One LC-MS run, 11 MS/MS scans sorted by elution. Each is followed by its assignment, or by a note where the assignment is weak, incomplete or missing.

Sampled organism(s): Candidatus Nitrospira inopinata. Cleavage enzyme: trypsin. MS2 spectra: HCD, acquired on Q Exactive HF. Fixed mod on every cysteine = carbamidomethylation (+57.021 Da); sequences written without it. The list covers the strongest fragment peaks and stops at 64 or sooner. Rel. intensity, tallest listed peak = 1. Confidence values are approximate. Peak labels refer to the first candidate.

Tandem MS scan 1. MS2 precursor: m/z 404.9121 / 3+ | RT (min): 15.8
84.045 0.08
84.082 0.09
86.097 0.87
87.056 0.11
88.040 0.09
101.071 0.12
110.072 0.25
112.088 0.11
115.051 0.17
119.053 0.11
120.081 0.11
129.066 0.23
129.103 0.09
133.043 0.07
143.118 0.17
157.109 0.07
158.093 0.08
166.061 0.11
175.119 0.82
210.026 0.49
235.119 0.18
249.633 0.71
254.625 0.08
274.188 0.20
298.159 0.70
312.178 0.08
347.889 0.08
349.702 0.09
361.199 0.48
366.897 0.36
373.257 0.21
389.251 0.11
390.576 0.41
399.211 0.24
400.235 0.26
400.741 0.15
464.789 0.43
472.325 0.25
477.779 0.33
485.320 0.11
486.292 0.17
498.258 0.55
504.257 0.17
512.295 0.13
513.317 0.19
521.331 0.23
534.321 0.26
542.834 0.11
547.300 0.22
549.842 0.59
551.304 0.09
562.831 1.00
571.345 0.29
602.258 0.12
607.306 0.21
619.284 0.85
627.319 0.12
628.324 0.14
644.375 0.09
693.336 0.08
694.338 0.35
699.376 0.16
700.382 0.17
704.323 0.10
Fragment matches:
175.119: y1 +R
274.188: y2 +V
373.257: y3 +V
472.325: y4 +V
644.375: y6 +GD
400.741: y7++ +R
486.292: y8++ +K(carb)
542.834: y9++ +L
571.345: y10++ +G
129.066: b2 +AG
157.109: y1-H2O
158.093: y1-NH3
477.779: y8-NH3++
534.321: y9-NH3++
562.831: y10-NH3++
101.071: a2
86.097: imm(L/I)
88.040: imm(D)
112.088: imm(R-NH3)
Best candidate: AGLK(carb)RGDVVVR, probability 0.65; alternatively (carb)-AGLKRGDVVVR, probability 0.20
The site of the modification is ambiguous.
Measured neutral mass: 1211.714 Da

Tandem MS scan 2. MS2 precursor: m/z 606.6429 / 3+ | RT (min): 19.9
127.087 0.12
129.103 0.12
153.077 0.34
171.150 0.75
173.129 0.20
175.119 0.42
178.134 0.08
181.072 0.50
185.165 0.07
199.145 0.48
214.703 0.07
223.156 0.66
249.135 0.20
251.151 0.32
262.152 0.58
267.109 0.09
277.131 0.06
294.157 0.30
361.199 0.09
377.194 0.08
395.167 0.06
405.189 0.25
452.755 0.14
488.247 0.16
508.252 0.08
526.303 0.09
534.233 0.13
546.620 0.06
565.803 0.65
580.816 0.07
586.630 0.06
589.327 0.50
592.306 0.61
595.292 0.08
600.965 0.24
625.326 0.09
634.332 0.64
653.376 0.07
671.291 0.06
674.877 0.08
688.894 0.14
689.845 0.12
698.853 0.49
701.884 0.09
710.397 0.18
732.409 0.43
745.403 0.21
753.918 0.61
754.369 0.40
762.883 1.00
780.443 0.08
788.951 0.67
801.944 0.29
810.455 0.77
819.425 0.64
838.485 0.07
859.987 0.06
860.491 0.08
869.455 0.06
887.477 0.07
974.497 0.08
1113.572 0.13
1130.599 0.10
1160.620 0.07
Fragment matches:
175.119: y1 +R
262.152: y2 +S
488.247: y4 +PE
452.755: y7++ +FIR
1130.599: y9 +PE
565.803: y9++
634.332: y10++ +H
698.853: y11++ +E
762.883: y12++ +Q
819.425: y13++ +I
546.620: y13+++
181.072: b1 +(carb)-H
294.157: b2 +I
887.477: y7-NH3
1113.572: y9-NH3
625.326: y10-H2O++
689.845: y11-H2O++
754.369: y12-NH3++
405.189: b3-NH3
534.233: b4-NH3
671.291: b5-NH3
153.077: a1
600.965: prec-NH3+++
267.109: int(EH)
395.167: int(QEH)
508.252: int(IQEH)
Best candidate: (carb)-HIQEHPEFIRPESR, probability 0.85
Precursor error: +5.5 ppm
Explained intensity: 47%
Bonds covered: 9 of 13
Measured neutral mass: 1816.907 Da

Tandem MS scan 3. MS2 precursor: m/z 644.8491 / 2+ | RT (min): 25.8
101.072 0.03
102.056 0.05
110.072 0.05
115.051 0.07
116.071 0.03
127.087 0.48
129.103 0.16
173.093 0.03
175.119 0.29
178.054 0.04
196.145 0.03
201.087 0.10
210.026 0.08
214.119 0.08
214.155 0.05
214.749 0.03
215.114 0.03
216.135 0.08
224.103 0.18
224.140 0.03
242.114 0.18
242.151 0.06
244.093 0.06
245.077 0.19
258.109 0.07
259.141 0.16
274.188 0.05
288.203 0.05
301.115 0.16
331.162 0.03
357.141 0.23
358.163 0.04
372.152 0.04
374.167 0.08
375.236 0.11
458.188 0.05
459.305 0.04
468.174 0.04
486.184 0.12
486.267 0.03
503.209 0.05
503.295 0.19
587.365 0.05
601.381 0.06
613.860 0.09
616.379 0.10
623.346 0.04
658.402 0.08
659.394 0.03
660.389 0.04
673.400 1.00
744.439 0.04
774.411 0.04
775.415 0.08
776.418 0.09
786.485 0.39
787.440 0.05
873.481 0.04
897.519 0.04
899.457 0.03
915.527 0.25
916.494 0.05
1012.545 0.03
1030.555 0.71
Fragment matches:
175.119: y1 +R
274.188: y2 +V
375.236: y3 +T
503.295: y4 +Q
616.379: y5 +I
673.400: y6 +G
786.485: y7 +I
915.527: y8 +E
1030.555: y9 +D
259.141: b2 +SK(carb)
374.167: b3 +D
503.209: b4 +E
486.267: y4-NH3
897.519: y8-H2O
1012.545: y9-H2O
242.114: b2-NH3
357.141: b3-NH3
486.184: b4-NH3
214.155: int(IQ-CO)
242.151: int(IQ)
245.077: int(DE)
358.163: int(DEI)
101.072: imm(Q)
102.056: imm(E)
Best candidate: SK(carb)DEIGIQTVR, probability 0.90
Precursor error: +4.2 ppm
Explained intensity: 61%
Bonds covered: 9 of 10
Measured neutral mass: 1287.684 Da

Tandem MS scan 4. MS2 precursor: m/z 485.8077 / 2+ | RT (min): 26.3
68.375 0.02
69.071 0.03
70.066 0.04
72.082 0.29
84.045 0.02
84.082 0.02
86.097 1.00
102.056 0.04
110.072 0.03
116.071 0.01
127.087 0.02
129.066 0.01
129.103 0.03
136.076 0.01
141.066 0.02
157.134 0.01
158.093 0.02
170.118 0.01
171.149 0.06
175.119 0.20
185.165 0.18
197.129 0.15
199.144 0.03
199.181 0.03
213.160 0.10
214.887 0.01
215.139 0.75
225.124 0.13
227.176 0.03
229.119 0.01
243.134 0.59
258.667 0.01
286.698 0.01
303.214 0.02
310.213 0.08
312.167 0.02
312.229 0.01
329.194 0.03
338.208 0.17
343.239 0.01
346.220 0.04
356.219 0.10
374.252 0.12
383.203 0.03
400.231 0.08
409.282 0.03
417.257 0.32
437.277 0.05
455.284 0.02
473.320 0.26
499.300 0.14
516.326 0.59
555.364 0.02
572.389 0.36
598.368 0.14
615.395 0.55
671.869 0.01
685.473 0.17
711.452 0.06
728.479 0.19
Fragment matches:
175.119: y1 +R
346.220: y2 +K(carb)
417.257: y3 +A
516.326: y4 +V
258.667: y4++
615.395: y5 +V
728.479: y6 +I
243.134: b2 +EL
356.219: b3 +I
455.284: b4 +V
158.093: y1-NH3
329.194: y2-NH3
400.231: y3-NH3
499.300: y4-NH3
598.368: y5-NH3
711.452: y6-NH3
225.124: b2-H2O
338.208: b3-H2O
437.277: b4-H2O
102.056: a1
215.139: a2
171.149: int(VV-CO)
185.165: int(IV-CO)
199.144: int(VV)
199.181: int(LI-CO)
213.160: int(IV)
227.176: int(LI)
312.229: int(IVV)
72.082: imm(V)
84.045: imm(E-H2O)
86.097: imm(L/I)
Best candidate: ELIVVAK(carb)R, probability 0.90
Precursor error: +3.8 ppm
Explained intensity: 79%
Bonds covered: 6 of 7
Measured neutral mass: 969.601 Da

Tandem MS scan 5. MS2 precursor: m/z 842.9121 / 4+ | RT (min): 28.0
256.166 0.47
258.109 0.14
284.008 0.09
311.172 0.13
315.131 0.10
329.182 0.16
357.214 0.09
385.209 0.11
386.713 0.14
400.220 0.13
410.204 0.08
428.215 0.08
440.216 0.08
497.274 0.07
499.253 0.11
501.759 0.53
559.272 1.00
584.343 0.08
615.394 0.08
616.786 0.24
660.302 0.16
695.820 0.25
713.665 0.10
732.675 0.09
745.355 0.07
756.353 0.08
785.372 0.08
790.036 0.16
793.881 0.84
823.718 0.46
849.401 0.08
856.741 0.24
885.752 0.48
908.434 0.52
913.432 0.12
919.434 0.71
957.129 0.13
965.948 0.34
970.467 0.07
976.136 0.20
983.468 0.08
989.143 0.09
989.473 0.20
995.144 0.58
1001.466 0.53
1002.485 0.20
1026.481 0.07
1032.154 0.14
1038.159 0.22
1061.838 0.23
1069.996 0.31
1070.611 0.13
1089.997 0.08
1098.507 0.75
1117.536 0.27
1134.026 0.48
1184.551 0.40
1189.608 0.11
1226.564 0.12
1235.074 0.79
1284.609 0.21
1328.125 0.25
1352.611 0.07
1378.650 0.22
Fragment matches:
386.713: y7++
501.759: y9++ +TE
1117.536: y10 +D
559.272: y10++
616.786: y11++ +N(deam)
660.302: y12++ +S
695.820: y13++ +A
745.355: y14++ +V
793.881: y15++ +P
908.434: y17++ +TQ
965.948: y18++ +D
1001.466: y19++ +A
1069.996: y20++ +H
713.665: y20+++
1098.507: y21++ +G
732.675: y21+++
1134.026: y22++ +A
756.353: y22+++
1184.551: y23++ +T
790.036: y23+++
1235.074: y24++ +T
823.718: y24+++
1284.609: y25++ +V
856.741: y25+++
1328.125: y26++ +S
885.752: y26+++
1378.650: y27++ +T
919.434: y27+++
957.129: y28+++ +L
976.136: y29+++ +G
995.144: y30+++ +G
1038.159: y31+++ +E
1061.838: y32+++ +A
256.166: b3 +ALA
385.209: b4 +E
499.253: b6 +GG
785.372: y15-NH3++
849.401: y16-NH3++
1089.997: y21-NH3++
1226.564: y24-NH3++
357.214: a4
258.109: int(AEG)
315.131: int(AEGG)
329.182: int(GGLT)
Best candidate: ALAEGGLTSVTTAGHADTQPVASN(deam)DTEAGRAQNR picked at isotope +1, probability 0.90
Explained intensity: 87%
Bonds covered: 24 of 33
Measured neutral mass: 3367.619 Da (M+1 peak)

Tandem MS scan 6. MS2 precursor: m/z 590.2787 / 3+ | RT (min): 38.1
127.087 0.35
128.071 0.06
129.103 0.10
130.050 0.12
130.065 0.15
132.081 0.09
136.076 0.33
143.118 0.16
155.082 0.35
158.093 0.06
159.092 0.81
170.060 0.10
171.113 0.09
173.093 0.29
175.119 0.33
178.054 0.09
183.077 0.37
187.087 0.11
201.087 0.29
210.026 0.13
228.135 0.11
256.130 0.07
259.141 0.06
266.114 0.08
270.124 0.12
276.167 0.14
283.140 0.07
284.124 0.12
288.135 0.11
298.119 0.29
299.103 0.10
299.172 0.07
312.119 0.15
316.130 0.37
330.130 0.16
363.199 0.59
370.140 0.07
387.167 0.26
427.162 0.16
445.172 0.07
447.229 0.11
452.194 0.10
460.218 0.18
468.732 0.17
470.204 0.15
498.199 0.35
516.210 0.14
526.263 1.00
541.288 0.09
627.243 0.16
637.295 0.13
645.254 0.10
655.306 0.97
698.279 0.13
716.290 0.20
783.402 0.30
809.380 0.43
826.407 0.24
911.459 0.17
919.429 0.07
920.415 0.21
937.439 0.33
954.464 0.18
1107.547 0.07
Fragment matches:
175.119: y1 +R
276.167: y2 +T
363.199: y3 +S
526.263: y4 +Y
655.306: y5 +E
826.407: y6 +K(carb)
954.464: y7 +Q
201.087: b2 +EA
330.130: b3 +E
516.210: b4 +W
645.254: b5 +E
716.290: b6 +A
158.093: y1-NH3
259.141: y2-NH3
637.295: y5-H2O
809.380: y6-NH3
937.439: y7-NH3
468.732: y7-H2O++
1107.547: y9-NH3
183.077: b2-H2O
312.119: b3-H2O
498.199: b4-H2O
627.243: b5-H2O
698.279: b6-H2O
173.093: a2
143.118: int(AV-CO)
171.113: int(AV)
228.135: int(VQ)
288.135: int(EW-CO)
298.119: int(EW-H2O)
299.172: int(AVQ)
316.130: int(EW)
387.167: int(AEW)
427.162: int(EWE-H2O)
445.172: int(EWE)
136.076: imm(Y)
159.092: imm(W)
Best candidate: EAEWEAVQK(carb)EYSTR, probability 0.90
Precursor error: +4.4 ppm
Explained intensity: 73%
Bonds covered: 12 of 13
Measured neutral mass: 1767.814 Da

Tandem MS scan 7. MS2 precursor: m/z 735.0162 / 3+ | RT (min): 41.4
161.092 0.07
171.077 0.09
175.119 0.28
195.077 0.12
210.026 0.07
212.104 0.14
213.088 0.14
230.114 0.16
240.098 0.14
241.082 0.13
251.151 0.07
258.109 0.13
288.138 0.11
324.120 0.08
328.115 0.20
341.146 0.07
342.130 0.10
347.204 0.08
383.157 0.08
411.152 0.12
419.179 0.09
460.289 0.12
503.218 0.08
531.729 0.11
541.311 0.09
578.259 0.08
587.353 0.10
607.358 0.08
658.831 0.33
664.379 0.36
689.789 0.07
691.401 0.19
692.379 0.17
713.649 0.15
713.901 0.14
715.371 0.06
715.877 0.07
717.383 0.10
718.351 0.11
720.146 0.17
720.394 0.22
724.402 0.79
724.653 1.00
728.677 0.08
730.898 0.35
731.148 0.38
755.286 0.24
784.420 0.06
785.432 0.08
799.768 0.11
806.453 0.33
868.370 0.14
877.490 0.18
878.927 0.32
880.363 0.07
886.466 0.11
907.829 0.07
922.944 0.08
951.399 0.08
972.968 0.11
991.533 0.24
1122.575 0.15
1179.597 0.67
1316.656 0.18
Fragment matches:
175.119: y1 +R
347.204: y3 +TA
460.289: y4 +L
607.358: y5 +F
664.379: y6 +G
806.453: y8 +AA
877.490: y9 +A
991.533: y10 +N
1122.575: y11 +M
1179.597: y12 +G
1316.656: y13 +H
658.831: y13++
715.371: y14++ +I
878.927: y17++ +PDD
972.968: y19++ +TS
258.109: b2 +QE
240.098: b2-H2O
241.082: b2-NH3
341.146: b3-H2O
342.130: b3-NH3
755.286: b7-H2O
868.370: b8-H2O
503.218: b9-H2O++
531.729: b10-H2O++
689.789: b13-H2O++
230.114: a2
728.677: prec-H2O+++
213.088: int(PD)
251.151: int(IH)
328.115: int(PDD)
578.259: int(PDDIH)
715.877: y14++ 13C
Best candidate: QETSPDDIHGMNAAAGFLTAR picked at isotope +1, probability 0.99
Explained intensity: 49%
Bonds covered: 14 of 20
Measured neutral mass: 2202.027 Da (M+1 peak)

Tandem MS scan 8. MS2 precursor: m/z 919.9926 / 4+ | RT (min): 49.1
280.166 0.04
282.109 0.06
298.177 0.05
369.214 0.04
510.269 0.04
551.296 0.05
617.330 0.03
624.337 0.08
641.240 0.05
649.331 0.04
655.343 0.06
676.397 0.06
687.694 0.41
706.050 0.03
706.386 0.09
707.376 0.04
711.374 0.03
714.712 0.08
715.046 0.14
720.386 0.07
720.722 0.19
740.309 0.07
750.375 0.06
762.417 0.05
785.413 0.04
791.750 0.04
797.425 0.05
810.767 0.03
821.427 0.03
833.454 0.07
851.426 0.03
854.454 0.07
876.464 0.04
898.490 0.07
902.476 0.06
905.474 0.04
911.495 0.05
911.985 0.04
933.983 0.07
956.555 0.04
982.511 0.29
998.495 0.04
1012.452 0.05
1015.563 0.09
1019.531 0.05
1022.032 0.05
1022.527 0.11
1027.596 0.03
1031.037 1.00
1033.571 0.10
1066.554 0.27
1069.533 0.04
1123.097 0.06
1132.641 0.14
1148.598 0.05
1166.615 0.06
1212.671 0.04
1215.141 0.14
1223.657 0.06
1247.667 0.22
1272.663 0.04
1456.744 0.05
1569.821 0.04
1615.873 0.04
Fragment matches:
1019.531: y9
510.269: y9++
933.983: y17++
655.343: y18+++ +P
1031.037: y19++ +P
687.694: y19+++
1066.554: y20++ +A
711.374: y20+++
1123.097: y21++ +I
1166.615: y22++ +S
1215.141: y23++ +P
1272.663: y24++ +D
649.331: b6
762.417: b7 +L
833.454: b8 +A
1033.571: b10 +SL
1132.641: b11 +V
1247.667: b12 +D
624.337: b12++
1615.873: b16
797.425: y14-H2O++
1022.032: y19-H2O++
1022.527: y19-NH3++
1569.821: y30-H2O++
902.476: b9-H2O
1015.563: b10-H2O
707.376: b14-H2O++
1223.657: b24-NH3++
280.166: int(PSI-H2O)
298.177: int(PSI)
369.214: int(PSIA)
Best candidate: VPSVHELASLVDPSIAPPGPTLREGHPFTNVQSAR picked at isotope +1, probability 0.90
Explained intensity: 63%
Bonds covered: 13 of 34
Measured neutral mass: 3675.941 Da (M+1 peak)

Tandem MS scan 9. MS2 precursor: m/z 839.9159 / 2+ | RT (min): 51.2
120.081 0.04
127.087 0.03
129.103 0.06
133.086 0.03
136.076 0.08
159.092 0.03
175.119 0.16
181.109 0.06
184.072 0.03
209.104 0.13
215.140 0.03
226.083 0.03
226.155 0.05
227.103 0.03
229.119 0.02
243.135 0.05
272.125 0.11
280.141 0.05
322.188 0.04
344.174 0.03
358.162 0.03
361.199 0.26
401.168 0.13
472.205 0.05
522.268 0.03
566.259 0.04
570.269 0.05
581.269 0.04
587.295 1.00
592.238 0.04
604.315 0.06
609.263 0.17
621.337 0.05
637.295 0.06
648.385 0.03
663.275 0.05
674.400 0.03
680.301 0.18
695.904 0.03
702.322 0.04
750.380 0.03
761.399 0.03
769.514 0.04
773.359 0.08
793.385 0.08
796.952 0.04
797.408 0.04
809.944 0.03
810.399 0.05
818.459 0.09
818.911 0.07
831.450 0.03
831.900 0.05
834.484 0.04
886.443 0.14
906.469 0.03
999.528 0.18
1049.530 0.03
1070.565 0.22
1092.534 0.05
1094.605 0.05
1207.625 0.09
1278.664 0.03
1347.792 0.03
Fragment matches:
175.119: y1 +R
361.199: y2 +W
587.295: y4 +PE
702.322: y5 +D
773.359: y6 +A
886.443: y7 +L
999.528: y8 +I
1070.565: y9 +A
1207.625: y10 +H
604.315: y10++
1278.664: y11 +A
272.125: b2 +(carb)-DL
401.168: b3 +E
472.205: b4 +A
609.263: b5 +H
680.301: b6 +A
793.385: b7 +I
906.469: b8 +L
1092.534: b10 +AD
344.174: y2-NH3
570.269: y4-NH3
581.269: a5
181.109: int(AH-CO)
209.104: int(AH)
215.140: int(LE-CO)
227.103: int(PE)
243.135: int(LE)
280.141: int(AHA)
322.188: int(HAI)
159.092: imm(W)
Best candidate: (carb)-DLEAHAILADPEWR, probability 0.85
Precursor error: +3.7 ppm
Explained intensity: 72%
Bonds covered: 11 of 13
Measured neutral mass: 1677.817 Da

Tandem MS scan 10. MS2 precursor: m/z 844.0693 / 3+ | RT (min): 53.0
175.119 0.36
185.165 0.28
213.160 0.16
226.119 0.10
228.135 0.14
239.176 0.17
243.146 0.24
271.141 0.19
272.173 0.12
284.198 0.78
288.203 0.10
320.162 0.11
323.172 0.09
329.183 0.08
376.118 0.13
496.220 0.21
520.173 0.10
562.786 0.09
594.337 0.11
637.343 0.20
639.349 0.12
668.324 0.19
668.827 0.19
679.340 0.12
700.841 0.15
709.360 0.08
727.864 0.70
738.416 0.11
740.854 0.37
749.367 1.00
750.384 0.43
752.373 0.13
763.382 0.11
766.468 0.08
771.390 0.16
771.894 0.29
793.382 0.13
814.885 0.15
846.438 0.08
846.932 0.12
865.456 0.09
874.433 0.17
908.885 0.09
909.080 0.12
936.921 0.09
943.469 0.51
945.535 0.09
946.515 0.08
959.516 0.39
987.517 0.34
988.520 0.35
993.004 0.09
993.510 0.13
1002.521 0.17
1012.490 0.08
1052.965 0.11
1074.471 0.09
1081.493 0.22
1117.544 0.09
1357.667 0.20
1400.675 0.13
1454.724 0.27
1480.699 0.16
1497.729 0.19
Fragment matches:
175.119: y1 +R
637.343: y5
752.373: y6 +D
865.456: y7 +L
1002.521: y8 +H
1117.544: y9 +D
1400.675: y11 +PW
700.841: y11++
1497.729: y12 +P
749.367: y12++
814.885: y13++ +M
936.921: y15++ +ED
1074.471: y18++ +GSM
284.198: b3 +AVL
1480.699: y12-NH3
740.854: y12-NH3++
376.118: int(MED)
496.220: int(PPWD)
Best candidate: AVLVGSMEDMPPWDHLDYAGK(carb)R, probability 0.80
Measured neutral mass: 2529.186 Da

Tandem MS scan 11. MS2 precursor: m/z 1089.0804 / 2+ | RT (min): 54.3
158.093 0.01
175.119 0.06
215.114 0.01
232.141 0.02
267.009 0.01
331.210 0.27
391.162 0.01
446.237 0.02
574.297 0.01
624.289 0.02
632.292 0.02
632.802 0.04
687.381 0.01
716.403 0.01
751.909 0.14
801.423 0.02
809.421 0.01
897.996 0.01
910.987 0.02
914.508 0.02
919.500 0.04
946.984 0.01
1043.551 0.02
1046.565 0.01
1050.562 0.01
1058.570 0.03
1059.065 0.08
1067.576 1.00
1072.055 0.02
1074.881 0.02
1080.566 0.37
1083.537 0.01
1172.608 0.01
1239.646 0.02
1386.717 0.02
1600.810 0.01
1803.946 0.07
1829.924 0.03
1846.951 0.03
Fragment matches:
175.119: y1 +R
232.141: y2 +G
331.210: y3 +V
446.237: y4 +D
574.297: y5 +Q
687.381: y6 +I
801.423: y7 +N
914.508: y8 +I
1043.551: y9 +E
751.909: y13++
809.421: y14++ +D
946.984: y16++ +FQ
1846.951: b15
158.093: y1-NH3
215.114: y2-NH3
1239.646: y11-NH3
1386.717: y12-NH3
1600.810: y14-NH3
1829.924: b15-NH3
1080.566: prec-NH3++
391.162: int(FQD)
Best candidate: (carb)-KLFQDVFGREINIQDVGR, probability 0.75; alternatively K(carb)LFQDVFGREINIQDVGR, probability 0.10
The site of the modification is ambiguous.
Measured neutral mass: 2176.146 Da